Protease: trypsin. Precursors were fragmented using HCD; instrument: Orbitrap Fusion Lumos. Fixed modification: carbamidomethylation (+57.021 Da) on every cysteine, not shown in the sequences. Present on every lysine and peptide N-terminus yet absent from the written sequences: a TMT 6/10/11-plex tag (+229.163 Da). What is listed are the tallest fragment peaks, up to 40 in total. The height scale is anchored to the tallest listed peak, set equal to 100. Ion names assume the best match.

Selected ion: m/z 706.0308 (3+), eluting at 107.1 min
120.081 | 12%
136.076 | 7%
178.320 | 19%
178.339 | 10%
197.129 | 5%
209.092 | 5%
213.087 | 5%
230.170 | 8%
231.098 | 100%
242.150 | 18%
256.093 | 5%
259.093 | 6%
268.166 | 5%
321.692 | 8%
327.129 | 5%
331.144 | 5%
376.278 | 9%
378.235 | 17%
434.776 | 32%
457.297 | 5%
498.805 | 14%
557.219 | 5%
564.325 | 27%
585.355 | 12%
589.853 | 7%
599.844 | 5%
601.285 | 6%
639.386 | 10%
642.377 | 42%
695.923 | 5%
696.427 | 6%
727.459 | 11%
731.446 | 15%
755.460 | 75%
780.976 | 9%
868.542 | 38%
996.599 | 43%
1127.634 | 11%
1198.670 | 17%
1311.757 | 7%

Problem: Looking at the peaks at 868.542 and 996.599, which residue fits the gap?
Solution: The observed gap, 128.057, agrees with the residue mass of glutamine (Q), 128.059.

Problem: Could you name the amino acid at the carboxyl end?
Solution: Aspartate, D.

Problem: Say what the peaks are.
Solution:
231.098 y2 +PD
457.297 b2 +NL
585.355 b3 +Q
642.377 b4 +G
755.460 b5 +L
868.542 b6 +L
996.599 b7 +Q
1127.634 b8 +M
1198.670 b9 +A
1311.757 b10 +I
213.087 y2-H2O
242.150 LQ internal
259.093 EE internal
331.144 QMA internal
230.170 tag ion

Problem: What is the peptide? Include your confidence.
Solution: NLQGLLQMAITAGSEEPD (0.99)

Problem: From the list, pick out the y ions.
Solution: y2.

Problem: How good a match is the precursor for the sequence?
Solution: theoretical_mz=706.0313; error=-0.7 ppm.